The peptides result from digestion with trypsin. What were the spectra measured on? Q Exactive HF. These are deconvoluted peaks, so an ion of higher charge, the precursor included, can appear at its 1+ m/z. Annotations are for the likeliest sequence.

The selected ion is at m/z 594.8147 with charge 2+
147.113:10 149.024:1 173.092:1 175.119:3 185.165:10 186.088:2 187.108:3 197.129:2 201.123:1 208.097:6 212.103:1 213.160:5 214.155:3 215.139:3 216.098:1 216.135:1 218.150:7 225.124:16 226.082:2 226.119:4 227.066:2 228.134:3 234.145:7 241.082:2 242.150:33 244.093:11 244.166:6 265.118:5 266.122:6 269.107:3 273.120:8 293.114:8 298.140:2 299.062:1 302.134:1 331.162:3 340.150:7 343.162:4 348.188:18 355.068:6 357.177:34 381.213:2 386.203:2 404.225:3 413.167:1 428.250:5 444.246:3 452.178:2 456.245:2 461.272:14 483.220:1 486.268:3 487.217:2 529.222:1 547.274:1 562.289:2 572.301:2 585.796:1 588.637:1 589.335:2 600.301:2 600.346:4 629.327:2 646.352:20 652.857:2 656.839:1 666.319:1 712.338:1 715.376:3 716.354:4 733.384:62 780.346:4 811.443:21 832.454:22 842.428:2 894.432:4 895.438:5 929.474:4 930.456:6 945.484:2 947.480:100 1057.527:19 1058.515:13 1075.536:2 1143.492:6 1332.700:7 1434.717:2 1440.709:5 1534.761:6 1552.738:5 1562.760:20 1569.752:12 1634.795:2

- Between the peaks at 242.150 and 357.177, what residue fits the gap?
  Gap: 115.027 | Match: aspartate (D) | Residue mass: 115.027

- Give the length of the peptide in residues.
  Residue count: 11.

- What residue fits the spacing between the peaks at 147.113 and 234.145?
  Observed 87.032, residue mass 87.032, matched to serine (S).

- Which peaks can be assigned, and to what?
    947.480 y(9)
  733.384 y(7)
  357.177 b(3)
  242.150 b(2)
  832.454 y(8)
  646.352 y(6)
  1057.527 y(10)-H2O
  348.188 y(3)
  225.124 b(2)-NH3
  461.272 y(4)
  1058.515 y(10)-NH3
  244.093 int QD
  147.113 y(1)
  273.120 int SGQ
  234.145 y(2)
  340.150 b(3)-NH3
  930.456 y(9)-NH3
  428.250 a(4)
  716.354 y(7)-NH3
  343.162 int QDV
  929.474 y(9)-H2O
  187.108 int VS
  214.155 a(2)
  331.162 y(3)-NH3
  444.246 y(4)-NH3
  228.134 int LN
  715.376 y(7)-H2O
  600.301 b(6)
  589.335 y(5)
  572.301 y(5)-NH3
  386.203 int SGQL
  186.088 int GQ
  1075.536 y(10)
  629.327 y(6)-NH3
  456.245 b(4)
  216.135 y(2)-H2O
  302.134 int DVS
  216.098 int QD-CO

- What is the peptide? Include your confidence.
  LQDVSGQLNSK
ID confidence: 99%
Also possible: -

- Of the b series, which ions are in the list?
  b2, b3, b4 and b6.